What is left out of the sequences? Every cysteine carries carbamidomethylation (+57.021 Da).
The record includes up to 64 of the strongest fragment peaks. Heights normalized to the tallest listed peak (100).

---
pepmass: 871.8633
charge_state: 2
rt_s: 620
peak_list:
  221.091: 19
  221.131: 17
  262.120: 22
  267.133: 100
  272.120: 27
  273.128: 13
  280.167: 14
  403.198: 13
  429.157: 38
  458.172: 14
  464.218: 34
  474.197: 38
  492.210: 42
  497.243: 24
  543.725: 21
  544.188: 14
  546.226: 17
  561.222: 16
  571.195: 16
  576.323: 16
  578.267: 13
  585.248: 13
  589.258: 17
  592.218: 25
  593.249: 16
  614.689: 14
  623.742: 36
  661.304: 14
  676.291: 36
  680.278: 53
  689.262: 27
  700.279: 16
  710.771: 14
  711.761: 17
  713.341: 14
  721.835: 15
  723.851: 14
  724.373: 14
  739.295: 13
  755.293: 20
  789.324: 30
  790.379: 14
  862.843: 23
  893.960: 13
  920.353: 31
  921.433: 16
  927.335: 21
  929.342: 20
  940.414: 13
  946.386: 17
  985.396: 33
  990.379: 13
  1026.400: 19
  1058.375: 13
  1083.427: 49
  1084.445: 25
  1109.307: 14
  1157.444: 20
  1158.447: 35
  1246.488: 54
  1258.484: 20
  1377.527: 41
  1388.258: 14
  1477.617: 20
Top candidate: GYVGDPSDEYYMVTF, 0.99
Formula: C80H107N15O27S
Monoisotopic mass: 1741.7182 Da
Taxon: Acetivibrio thermocellus
Peptide ends: one end was not made by the enzyme
Labelled peaks:
267.133: y2
497.243: y4
221.091: b2
492.210: b5
589.258: b6
676.291: b7
920.353: b9
1083.427: b10
1246.488: b11
1377.527: b12
474.197: b5-H2O
429.157: int PSDE
458.172: int YYM

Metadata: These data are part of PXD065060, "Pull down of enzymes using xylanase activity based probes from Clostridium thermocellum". This sample is of Acetivibrio thermocellus DSM 2360 origin. Sample conditions: strain: DSM 2360; material: secretome; medium: MTC medium with cellobiose. The protease here was trypsin. Spectra were acquired on timsTOF HT.